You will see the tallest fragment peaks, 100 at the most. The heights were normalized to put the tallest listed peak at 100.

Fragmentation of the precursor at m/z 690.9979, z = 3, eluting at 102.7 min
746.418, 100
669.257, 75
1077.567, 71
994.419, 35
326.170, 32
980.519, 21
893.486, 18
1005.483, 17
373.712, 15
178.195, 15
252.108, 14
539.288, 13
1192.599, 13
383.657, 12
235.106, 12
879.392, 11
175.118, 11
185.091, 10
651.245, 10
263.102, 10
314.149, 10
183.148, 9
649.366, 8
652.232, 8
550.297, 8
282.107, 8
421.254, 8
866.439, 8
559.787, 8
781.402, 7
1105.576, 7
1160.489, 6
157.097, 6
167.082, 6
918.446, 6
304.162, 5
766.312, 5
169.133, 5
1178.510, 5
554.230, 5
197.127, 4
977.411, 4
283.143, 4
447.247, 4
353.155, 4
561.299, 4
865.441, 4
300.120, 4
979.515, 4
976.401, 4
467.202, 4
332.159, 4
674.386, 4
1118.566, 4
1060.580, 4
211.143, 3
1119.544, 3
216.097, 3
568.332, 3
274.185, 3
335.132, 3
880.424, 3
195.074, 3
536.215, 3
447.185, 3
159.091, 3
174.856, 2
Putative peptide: HNTNSDPLDPSFPVEFVR - almost certain, 99%
Mods: none | Elemental formula: C92H135N25O30 | Backbone bonds with an ion: 16 of 17 | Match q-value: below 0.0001 | From protein: Protein O-mannosyl-transferase 2 (POMT2, Q9UKY4) | Precursor neutral mass: 2069.972 Da | Residues the ladder does not order: H1-N2
Annotated peaks: {"PS-CO internal": 157.097, "PS-H2O internal": 167.082, "PV-CO internal": 169.133, "y1": 175.118, "PL-CO internal": 183.148, "PS internal": 185.091, "PV internal": 197.127, "PL internal": 211.143, "NT internal": 216.097, "SF internal": 235.106, "b2": 252.108, "y2": 274.185, "SDP-H2O internal": 282.107, "SDP internal": 300.120, "PSF-H2O internal": 314.149, "DPL internal": 326.170, "PSF internal": 332.159, "b6++": 335.132, "b3": 353.155, "y6++": 373.712, "b7++": 383.657, "y3": 421.254, "DPSF internal": 447.185, "y7++": 447.247, "b4": 467.202, "b5-H2O": 536.215, "y9++": 539.288, "y4": 550.297, "b5": 554.230, "y5": 649.366, "b6-H2O": 651.245, "b6-NH3": 652.232, "b6": 669.257, "y6": 746.418, "b7": 766.312, "b8": 879.392, "y7": 893.486, "b9-H2O": 976.401, "b9-H2O M+1": 977.411, "y8": 980.519, "b9": 994.419, "y9": 1077.567, "b11-H2O": 1160.489, "b11": 1178.510, "y10": 1192.599}

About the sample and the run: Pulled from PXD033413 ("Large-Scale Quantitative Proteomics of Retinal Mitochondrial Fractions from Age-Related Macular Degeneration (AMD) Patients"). Taxonomy: Homo sapiens. Label-free quantitative proteomics of organelle (mitochondria)-enriched fractions of retinal pigment epithelium from human donor eyes, comparing donors without AMD (Minnesota Grading System stage 1) with donors with early AMD (stage 2). The aim is to find dysregulation of the RPE mitochondrial proteome during the transition from healthy aging to early AMD. Proteins were digested with trypsin. The data come from Orbitrap Fusion Lumos.